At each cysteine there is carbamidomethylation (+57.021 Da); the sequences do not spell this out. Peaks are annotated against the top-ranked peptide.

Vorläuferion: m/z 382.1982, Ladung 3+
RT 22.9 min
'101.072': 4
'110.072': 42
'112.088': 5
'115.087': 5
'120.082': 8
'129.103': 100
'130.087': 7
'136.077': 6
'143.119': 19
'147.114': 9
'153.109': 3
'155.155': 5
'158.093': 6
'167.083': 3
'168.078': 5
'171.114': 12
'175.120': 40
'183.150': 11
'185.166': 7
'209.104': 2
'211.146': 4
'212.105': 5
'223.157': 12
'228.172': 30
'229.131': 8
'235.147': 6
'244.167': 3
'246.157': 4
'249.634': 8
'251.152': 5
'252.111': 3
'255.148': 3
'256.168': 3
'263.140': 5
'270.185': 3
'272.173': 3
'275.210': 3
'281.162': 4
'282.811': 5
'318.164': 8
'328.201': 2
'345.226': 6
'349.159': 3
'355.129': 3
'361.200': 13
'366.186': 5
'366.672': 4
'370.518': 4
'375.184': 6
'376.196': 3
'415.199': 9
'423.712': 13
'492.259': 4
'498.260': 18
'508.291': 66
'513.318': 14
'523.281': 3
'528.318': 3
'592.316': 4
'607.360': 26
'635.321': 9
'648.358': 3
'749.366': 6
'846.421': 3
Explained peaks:
imm. H 110.072
y(1) 175.120
y(3) 498.260
y(6)++ 423.712
y(2) 361.200
y(4) 635.321
y(6)-NH3++ 415.199
y(4)++ 318.164
y(3)++ 249.634
y(5)++ 375.184
a(2) 158.093
y(5) 749.366
b(2)-H2O 168.078
y(6)+++ 282.811
imm. R-NH3 112.088
b(3)-H2O 281.162
a(1) 101.072
b(5)-H2O 492.259
y(5)-NH3++ 366.672
precursor-H2O+++ 376.196
y(6) 846.421
ID: QGLPNHHWR
Match probability: 99%
Modifications: none
Chemical formula: C51H73N19O12
Calculated mass: 1143.5686 Da
Precursor mass error: +3.6 ppm
Source protein: Myotubularin (MTM1, Q13496)
Protein positions: 176-184
Organism: Homo sapiens
Neutral mass: 1143.573 Da

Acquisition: The biological material was derived from Homo sapiens. The sample: material: liver tissue; method: LC-MS/MS, Q Exactive HF. Peptides were produced with trypsin as the protease. MS/MS fragmentation: HCD.